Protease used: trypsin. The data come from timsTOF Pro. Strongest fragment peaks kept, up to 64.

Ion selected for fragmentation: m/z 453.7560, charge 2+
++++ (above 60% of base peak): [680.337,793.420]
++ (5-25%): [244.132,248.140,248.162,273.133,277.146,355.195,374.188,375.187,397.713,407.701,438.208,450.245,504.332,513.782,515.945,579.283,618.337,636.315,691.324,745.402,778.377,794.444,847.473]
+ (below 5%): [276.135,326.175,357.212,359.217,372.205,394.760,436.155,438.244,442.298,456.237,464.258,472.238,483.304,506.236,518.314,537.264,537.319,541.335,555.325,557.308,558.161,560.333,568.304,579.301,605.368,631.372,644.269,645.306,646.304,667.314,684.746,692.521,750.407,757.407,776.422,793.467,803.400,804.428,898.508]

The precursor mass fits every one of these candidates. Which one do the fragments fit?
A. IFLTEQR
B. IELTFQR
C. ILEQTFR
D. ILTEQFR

ILTEQFR, labeled D. Matched b and y ions stand at 1 for A, 2 for B, 2 for C and 4 for D.

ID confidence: 0.95
Peak annotations: 450.245 is y3, 472.238 is LTEQ internal, 568.304 is b5-NH3, 579.283 is y4, 680.337 is y5, 793.420 is y6